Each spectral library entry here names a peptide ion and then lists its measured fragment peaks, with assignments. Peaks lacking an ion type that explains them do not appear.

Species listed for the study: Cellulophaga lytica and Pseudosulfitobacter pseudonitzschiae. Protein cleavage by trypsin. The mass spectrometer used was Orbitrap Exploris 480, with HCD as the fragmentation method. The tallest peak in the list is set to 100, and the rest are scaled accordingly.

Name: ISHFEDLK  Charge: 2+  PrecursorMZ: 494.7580
110.071,86% [imm H]
120.081,16% [imm F]
129.102,92% [y1-H2O]
130.086,28% [y1-NH3]
147.113,60% [y1]
173.128,22% [a2]
201.124,10% [b2]
242.186,14% [y2-H2O]
260.197,100% [y2]
320.171,17% [b3-H2O]
338.183,22% [b3]
375.223,8% [y3]
392.143,11% [internal FED]
394.700,52% [y6²⁺]
438.215,45% [y7²⁺]
485.250,11% [b4]
504.264,14% [y4]
529.203,49% [internal HFED]
614.294,11% [b5]
651.336,53% [y5]
729.319,51% [b6]
788.394,25% [y6]
875.426,39% [y7]
Confidence in the match: high

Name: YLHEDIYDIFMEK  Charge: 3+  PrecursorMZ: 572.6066
110.071,6% [imm H]
120.081,12% [imm F]
129.102,5% [y1-H2O]
130.087,3% [y1-NH3]
136.076,100% [imm Y]
147.113,8% [y1]
201.123,9% [internal DI-CO]
229.117,4% [internal DI]
233.094,2% [internal ME-CO]
233.166,3% [internal IF-CO]
249.160,2% [a2]
251.152,2% [internal LH]
258.145,13% [y2-H2O]
261.090,4% [internal ME]
261.161,4% [internal IF]
267.110,3% [internal HE]
276.156,16% [y2]
277.637,2% [y4²⁺]
279.099,7% [internal YD]
329.645,9% [b5²⁺]
364.127,2% [internal HED-H2O]
376.187,12% [internal DIF]
382.136,15% [internal HED]
407.196,25% [y3]
408.158,4% [internal FME]
414.215,11% [b3]
495.221,10% [internal LHED]
507.231,2% [internal DIFM]
525.234,2% [b8²⁺]
543.256,7% [b4]
554.264,53% [y4]
640.272,4% [b5-H2O]
658.283,52% [b5]
667.350,23% [y5]
743.372,13% [a6]
753.362,3% [b6-H2O]
764.368,2% [y6-H2O]
771.369,51% [b6]
782.375,44% [y6]
934.426,5% [b7]
945.438,11% [y7]
1049.457,21% [b8]
1162.540,2% [b9]
Confidence in the match: high

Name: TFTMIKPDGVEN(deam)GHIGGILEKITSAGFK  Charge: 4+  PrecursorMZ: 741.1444
110.072,6% [imm H]
120.081,13% [imm F]
129.102,62% [y1-H2O]
143.118,16% [internal IG-CO]
147.113,8% [y1]
171.113,9% [internal IG]
205.101,7% [internal TM-CO]
221.129,100% [a2]
233.095,15% [internal TM]
242.187,8% [internal IK]
249.124,37% [b2]
332.161,8% [b3-H2O]
350.171,19% [b3]
426.253,8% [y8²⁺]
463.200,9% [b4-H2O]
481.213,7% [b4]
509.272,10% [y5]
524.308,8% [y15³⁺]
543.312,14% [y16³⁺]
566.300,6% [a5]
581.656,13% [y17³⁺]
594.298,7% [b5]
610.320,28% [y6]
660.883,12% [y13²⁺]
679.114,11% [y26⁴⁺]
717.427,12% [y14²⁺]
723.403,26% [y7]
736.636,13% [p-H2O⁴⁺]
736.888,26% [p-NH3⁴⁺]
747.393,20% [y22³⁺]
790.091,24% [y23³⁺]
814.460,14% [y16²⁺]
827.795,10% [y24³⁺]
851.494,12% [y8]
871.468,8% [y25³⁺]
871.980,24% [y17²⁺]
905.149,55% [y26³⁺]
927.478,9% [y18-H2O²⁺]
934.963,9% [b18²⁺]
936.500,20% [y18²⁺]
980.538,8% [y9]
991.503,9% [b9]
1014.542,9% [y20²⁺]
1056.024,10% [b20²⁺]
1093.629,8% [y10]
1111.587,11% [y22-H2O²⁺]
1120.589,55% [y22²⁺]
1320.753,14% [y13]
Confidence in the match: high

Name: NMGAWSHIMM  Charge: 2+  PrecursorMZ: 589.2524
104.053,54% [imm M]
110.071,18% [imm H]
150.058,21% [y1]
159.091,26% [imm W]
218.096,100% [a2]
229.064,14% [b2-NH3]
246.091,57% [b2]
281.100,15% [y2]
286.085,10% [b3-NH3]
303.112,28% [b3]
338.182,23% [internal SHI]
411.177,23% [internal WSH]
469.224,8% [internal SHIM]
482.214,7% [internal AWSH]
524.261,14% [internal WSHI]
531.245,23% [y4]
618.279,25% [y5]
766.317,7% [b7-H2O]
784.330,16% [b7]
804.354,18% [y6]
875.388,10% [y7]
897.396,12% [b8]
914.411,7% [y8-H2O]
932.414,57% [y8]
Confidence in the match: high

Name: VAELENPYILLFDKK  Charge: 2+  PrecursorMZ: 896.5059
102.055,6% [imm E]
129.102,9% [y1-H2O]
136.076,6% [imm Y]
143.118,14% [a2]
147.113,6% [y1]
171.113,32% [b2]
201.087,9% [internal AE]
215.139,10% [internal EL-CO]
243.134,17% [internal EL]
244.094,5% [internal EN]
261.124,5% [internal PY]
275.208,10% [y2]
300.156,52% [b3]
314.171,11% [internal AEL]
357.177,10% [internal LEN]
372.177,5% [internal ELE]
385.245,6% [a4]
390.237,8% [y3]
413.242,15% [b4]
443.215,10% [internal AELE]
487.290,5% [internal PYIL]
537.304,20% [y4]
542.281,11% [b5]
568.838,6% [y9²⁺]
625.866,5% [y10²⁺]
639.301,6% [b6-NH3]
650.387,17% [y5]
656.329,10% [b6]
746.924,7% [y12²⁺]
763.473,25% [y6]
811.451,7% [y13²⁺]
846.960,6% [y14²⁺]
876.565,10% [y7]
887.982,5% [p-NH3²⁺]
916.454,5% [b8]
1029.520,5% [b9]
1039.621,10% [y8]
1136.673,100% [y9]
1233.681,5% [y10-NH3]
1250.717,50% [y10]
1362.743,5% [y11-NH3]
1379.759,35% [y11]
1492.844,12% [y12]
1621.891,6% [y13]
Confidence in the match: fairly high